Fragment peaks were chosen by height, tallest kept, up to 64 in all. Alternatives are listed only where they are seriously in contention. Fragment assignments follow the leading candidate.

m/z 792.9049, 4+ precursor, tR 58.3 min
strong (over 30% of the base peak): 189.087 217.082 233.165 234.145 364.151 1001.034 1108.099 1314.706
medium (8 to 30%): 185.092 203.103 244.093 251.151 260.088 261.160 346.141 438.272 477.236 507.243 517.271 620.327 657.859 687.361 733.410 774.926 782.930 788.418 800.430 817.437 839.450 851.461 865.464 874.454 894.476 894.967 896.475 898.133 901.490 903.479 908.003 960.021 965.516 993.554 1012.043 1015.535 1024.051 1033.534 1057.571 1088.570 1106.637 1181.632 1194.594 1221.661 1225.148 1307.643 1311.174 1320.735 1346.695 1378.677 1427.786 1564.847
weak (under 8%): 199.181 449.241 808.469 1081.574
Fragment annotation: y2 +SK at 234.145, y5 +GTD at 507.243, y6 +L at 620.327, y7 +L at 733.410, y8 +Y at 896.475, y9 +H at 1033.534, y9^2 at 517.271, y12 +PAI at 1314.706, y12^2 at 657.859, y13 +L at 1427.786, y14 +H at 1564.847, y14^2 at 782.930, y15^2 +H at 851.461, y16^2 +L at 908.003, y17^2 +D at 965.516, y18^2 +A at 1001.034, y19^2 +L at 1057.571, y20^2 +T at 1108.099, y21^2 +F at 1181.632, y22^2 +S at 1225.148, y24^2 +GD at 1311.174, y24^3 at 874.454, y25^2 +A at 1346.695, y25^3 at 898.133, b2 +SE at 217.082, b3 +F at 364.151, b4 +L at 477.236, b3-H2O at 346.141, a2 at 189.087, a4 at 449.241, FL-CO internal at 233.165, AGD internal at 244.093, LH internal at 251.151, GDS internal at 260.088, FL internal at 261.160
Peptide call: SEFLAGDSFTLADLHHLPAIHYLLGTDSK
Estimated probability: 99%
Elemental formula: C145H218N36O44; Theoretical neutral mass: 3167.5928 Da; Precursor error: -0.7 ppm; Explained intensity: 69%; Bonds covered: 21 of 28; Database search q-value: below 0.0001; Residues whose order the peaks leave open: S1-E2, G6-D7, P18-I20, G25-D27, S28-K29
Probable second peptide in the scan: TTEQLQEEVVDLKGELFMLR (3+), giving b2 at 203.103, y7 at 865.464, y8 at 993.554, y9 at 1106.637, y10 at 1221.661, y11 at 1320.735

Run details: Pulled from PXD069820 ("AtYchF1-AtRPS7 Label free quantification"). Source species: Arabidopsis thaliana. Sample details: material: whole seedlings; time: 11 days old. Digestion: trypsin. Fragmentation by HCD; spectra measured on Orbitrap Fusion Lumos.